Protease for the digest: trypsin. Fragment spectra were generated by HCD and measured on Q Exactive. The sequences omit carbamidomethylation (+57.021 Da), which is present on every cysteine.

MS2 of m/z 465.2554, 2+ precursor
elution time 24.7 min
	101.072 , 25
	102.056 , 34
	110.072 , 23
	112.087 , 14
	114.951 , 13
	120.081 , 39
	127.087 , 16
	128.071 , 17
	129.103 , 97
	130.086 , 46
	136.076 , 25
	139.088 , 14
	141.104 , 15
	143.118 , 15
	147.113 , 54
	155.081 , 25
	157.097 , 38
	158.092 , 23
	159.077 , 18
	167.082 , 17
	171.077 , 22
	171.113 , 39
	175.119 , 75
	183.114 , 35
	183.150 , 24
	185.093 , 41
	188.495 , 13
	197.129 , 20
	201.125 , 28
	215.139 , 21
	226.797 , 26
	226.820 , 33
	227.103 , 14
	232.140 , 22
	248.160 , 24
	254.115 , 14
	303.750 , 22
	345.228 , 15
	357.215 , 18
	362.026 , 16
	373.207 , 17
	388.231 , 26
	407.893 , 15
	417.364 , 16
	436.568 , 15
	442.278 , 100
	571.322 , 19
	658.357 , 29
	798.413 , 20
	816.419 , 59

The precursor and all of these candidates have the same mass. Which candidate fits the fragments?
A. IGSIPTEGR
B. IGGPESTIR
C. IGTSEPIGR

C, sequence IGTSEPIGR.

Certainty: secure, 99%
What each peak is: y1 175.119 | y2 232.140 | y3 345.228 | y4 442.278 | y5 571.322 | y6 658.357 | y8 816.419 | b2 171.113 | y1-NH3 158.092 | y8-H2O 798.413 | a2 143.118 | Imm-E 102.056 | Imm-R-NH3 112.087